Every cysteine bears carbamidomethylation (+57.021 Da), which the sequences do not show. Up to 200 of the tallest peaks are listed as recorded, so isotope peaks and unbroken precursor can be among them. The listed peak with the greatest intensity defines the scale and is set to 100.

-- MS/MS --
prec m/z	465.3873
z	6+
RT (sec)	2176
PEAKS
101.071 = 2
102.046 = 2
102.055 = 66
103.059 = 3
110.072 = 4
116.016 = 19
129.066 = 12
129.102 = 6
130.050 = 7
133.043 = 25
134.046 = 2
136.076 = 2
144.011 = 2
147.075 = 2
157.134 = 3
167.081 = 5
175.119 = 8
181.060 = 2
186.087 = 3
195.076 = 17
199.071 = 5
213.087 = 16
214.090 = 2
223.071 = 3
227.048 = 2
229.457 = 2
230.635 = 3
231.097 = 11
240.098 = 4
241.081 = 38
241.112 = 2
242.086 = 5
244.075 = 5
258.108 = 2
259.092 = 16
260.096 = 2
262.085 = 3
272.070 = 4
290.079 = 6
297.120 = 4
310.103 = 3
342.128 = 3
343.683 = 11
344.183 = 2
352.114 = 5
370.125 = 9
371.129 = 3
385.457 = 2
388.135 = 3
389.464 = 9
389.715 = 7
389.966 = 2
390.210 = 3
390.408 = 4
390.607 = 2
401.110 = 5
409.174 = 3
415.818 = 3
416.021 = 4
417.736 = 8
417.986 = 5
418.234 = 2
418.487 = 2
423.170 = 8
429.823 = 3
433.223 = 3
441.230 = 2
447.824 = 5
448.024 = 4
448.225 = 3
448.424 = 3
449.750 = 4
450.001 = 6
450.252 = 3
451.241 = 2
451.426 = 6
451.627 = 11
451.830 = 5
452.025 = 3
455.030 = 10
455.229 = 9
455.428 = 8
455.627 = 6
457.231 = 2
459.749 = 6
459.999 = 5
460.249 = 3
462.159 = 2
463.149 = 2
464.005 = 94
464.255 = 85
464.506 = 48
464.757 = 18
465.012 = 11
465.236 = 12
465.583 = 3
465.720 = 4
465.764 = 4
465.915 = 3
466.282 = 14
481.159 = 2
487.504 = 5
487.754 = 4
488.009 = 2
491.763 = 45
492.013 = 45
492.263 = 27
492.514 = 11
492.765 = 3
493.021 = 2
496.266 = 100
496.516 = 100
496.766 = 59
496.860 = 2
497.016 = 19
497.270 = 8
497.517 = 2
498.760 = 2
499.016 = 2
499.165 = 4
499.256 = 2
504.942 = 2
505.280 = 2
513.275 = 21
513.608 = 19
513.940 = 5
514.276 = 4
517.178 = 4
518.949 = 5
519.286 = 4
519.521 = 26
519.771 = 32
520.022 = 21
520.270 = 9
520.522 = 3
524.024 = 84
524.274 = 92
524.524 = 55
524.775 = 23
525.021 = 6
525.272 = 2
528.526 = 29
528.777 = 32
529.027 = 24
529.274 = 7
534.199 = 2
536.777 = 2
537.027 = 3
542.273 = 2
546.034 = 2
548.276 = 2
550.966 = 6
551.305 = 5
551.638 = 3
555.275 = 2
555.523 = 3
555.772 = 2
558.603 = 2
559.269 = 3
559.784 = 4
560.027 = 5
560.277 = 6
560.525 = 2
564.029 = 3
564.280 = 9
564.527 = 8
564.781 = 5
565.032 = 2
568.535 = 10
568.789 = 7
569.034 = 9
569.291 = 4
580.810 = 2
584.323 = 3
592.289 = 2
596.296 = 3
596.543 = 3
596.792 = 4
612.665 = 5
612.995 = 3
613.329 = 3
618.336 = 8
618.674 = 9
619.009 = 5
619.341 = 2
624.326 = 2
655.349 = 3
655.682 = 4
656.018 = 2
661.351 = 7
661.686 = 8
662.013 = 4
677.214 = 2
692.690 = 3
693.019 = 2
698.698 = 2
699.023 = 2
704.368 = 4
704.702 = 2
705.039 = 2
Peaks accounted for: y1 +R = 175.12, y3++ +RE = 230.64, y5++ +PE = 343.68, y5+++ = 229.46, y12+++ = 518.95, y15+++ +GQI = 618.34, y16+++ +E = 661.35, y17+++ +E = 704.37, b2 +EE = 259.09, b3 +E = 388.14, b4 +E = 517.18, b5 +C = 677.21, b2-H2O = 241.08, b3-H2O = 370.13, b4-H2O = 499.17, a1 = 102.06, a2 = 231.10, imm. Q = 101.07, imm. H = 110.07, imm. C(cam) = 133.04, a1 M+1 = 103.06, imm. C(cam) M+1 = 134.05, b2-H2O M+1 = 242.09, b2 M+1 = 260.10, y5++ M+1 = 344.18, b3-H2O M+1 = 371.13, y12+++ M+1 = 519.29, y15+++ M+1 = 618.67, y15+++ M+2 = 619.01, y15+++ M+3 = 619.34, y16+++ M+1 = 661.69, y17+++ M+1 = 704.70, y17+++ M+2 = 705.04
Interpretation: EEEECEEGQIPRPRPQHPERER 90%
Molecular formula: C113H179N39O42S; Error: +0.4 ppm; Cleavages seen: 10 of 21

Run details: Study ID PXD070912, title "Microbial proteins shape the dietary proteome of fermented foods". Cleaved with trypsin. The instrument in this experiment was Orbitrap Exploris 480; ions were fragmented by HCD.